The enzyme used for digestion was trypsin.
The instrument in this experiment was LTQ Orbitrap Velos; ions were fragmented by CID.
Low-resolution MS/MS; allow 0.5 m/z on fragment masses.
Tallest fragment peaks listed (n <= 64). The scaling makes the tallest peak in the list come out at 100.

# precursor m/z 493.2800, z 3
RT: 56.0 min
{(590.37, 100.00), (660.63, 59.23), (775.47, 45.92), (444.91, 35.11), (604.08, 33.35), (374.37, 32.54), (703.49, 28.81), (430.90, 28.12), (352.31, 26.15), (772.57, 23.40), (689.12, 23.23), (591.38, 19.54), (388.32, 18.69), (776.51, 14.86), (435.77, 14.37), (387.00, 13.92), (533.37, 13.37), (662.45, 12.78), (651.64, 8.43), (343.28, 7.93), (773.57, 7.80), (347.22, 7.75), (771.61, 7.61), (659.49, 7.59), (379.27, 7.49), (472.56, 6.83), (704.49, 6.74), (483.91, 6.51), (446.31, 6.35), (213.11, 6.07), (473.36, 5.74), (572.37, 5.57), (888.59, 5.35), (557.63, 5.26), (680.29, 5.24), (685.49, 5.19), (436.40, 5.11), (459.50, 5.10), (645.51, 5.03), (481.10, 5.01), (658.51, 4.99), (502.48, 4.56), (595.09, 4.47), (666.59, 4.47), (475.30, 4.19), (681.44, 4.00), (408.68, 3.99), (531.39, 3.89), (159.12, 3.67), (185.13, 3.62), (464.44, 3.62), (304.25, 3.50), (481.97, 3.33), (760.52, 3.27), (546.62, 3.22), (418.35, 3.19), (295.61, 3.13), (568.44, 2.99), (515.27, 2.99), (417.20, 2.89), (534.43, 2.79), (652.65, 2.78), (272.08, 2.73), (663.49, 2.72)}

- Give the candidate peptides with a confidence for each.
  TGLDKFLLGSVAEK (0.99)

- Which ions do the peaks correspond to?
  {"347.22": "y3", "446.31": "y4", "533.37": "y5", "590.37": "y6", "703.49": "y7", "352.31": "y7²⁺", "604.08": "y11²⁺", "660.63": "y12²⁺", "689.12": "y13²⁺", "159.12": "b2", "662.45": "b6", "775.47": "b7", "388.32": "b7²⁺", "888.59": "b8", "444.91": "b8²⁺", "666.59": "b13²⁺", "572.37": "y6-H2O", "651.64": "y12-H2O²⁺", "435.77": "b8-H2O²⁺", "534.43": "y5 iso1", "591.38": "y6 iso1", "663.49": "b6 iso1", "704.49": "y7 iso1", "776.51": "b7 iso1"}

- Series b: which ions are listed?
  b2, b6, b7, b8 and b13.